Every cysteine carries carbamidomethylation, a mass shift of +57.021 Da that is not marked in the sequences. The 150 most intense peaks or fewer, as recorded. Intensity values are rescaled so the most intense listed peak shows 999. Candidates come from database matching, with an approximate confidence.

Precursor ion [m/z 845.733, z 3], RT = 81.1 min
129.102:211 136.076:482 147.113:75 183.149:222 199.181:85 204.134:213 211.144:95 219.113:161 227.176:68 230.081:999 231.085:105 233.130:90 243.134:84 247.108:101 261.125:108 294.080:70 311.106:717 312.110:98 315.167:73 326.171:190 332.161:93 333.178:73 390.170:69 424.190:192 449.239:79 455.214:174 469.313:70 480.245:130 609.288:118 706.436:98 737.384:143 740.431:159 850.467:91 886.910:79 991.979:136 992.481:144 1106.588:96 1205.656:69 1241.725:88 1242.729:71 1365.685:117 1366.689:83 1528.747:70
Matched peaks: {"311.11": "b2", "136.08": "Y immonium", "183.15": "int. PI-CO", "204.13": "y2", "129.10": "y1-H2O", "424.19": "b3", "326.17": "int. PID", "455.21": "int. EPID", "992.48": "y16++ M+1", "737.38": "y6", "991.98": "y16++", "480.25": "y4", "609.29": "y5", "1365.69": "y11", "261.13": "int. M[Oxidation]I", "247.11": "b2-CH4SO", "312.11": "b2 M+1", "1106.59": "y9", "211.14": "int. PI", "850.47": "y7", "233.13": "int. M[Oxidation]I-CO", "243.13": "int. IE", "1366.69": "y11 M+1", "886.91": "y14++", "147.11": "y1", "315.17": "y3-H2O", "333.18": "y3", "1528.75": "y12", "1205.66": "y10", "390.17": "int. M[Oxidation]IE"}
Putative IDs: {"YM[Oxidation]IEPIDEYCVQQLKEFEGK": "99%"}
PTMs: oxidation on M2; Molecular formula: C113H171N25O37S2; Monoisotopic mass: 2534.1709 Da; Intensity explained: 68%; Protein: Heat shock protein HSP 90-alpha (HSP90AA1, P07900); Residues: 520-539; Taxon: Homo sapiens; Stretches of unproven order: Y1-M2, P5-I6, D7-E8

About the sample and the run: The origin of the sample is Homo sapiens. Experimental condition: clinical group: histologically normal; time: fetal; material: liver; extract: basic reversed-phase peptide fractionation; method: basic reversed-phase fractionation, LTQ Orbitrap Elite; fraction: 01. For these spectra the fragmentation method was HCD.